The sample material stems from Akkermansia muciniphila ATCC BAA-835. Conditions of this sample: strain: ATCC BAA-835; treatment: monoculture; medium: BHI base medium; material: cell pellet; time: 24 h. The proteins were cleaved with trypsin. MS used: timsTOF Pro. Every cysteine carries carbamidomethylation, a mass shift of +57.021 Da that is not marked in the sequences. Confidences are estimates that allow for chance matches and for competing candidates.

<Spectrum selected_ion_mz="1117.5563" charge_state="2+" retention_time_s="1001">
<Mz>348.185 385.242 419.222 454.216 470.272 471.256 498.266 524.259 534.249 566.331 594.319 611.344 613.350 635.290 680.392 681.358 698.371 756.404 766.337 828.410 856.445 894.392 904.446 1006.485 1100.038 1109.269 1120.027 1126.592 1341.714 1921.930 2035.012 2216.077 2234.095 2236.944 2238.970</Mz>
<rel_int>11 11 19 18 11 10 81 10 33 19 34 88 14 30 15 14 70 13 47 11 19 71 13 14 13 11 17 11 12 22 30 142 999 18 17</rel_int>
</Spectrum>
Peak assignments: y3+ +SNK = 348.185, y4+ +A = 419.222, y5+ +D = 534.249, y6+ +T = 635.290, y7+ +M = 766.337, y8+ +Q = 894.392, y18++ = 904.446, y19+ +N = 1921.930, y20+ +L = 2035.012, b5+ = 498.266, b6+ +I = 611.344, b7+ +S = 698.371, b9+ +GT = 856.445, b12+ +GNV = 1126.592, b6-NH3+ = 594.319, b7-NH3+ = 681.358, a5+ = 470.272, prec+ = 2234.095
Suggested sequence: AQLNAISGTGNVTIQMTDASNK - secure, 99%
Share of listed intensity explained: 81%
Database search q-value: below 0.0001
From protein: Outer membrane autotransporter barrel domain protein (Amuc_0687, B2UPY9)
Protein positions: 64-85
Precursor neutral mass: 2233.098 Da
Order not shown by the fragments: A1-Q2, G8-T9, G10-V12, T13-I14, S20-K22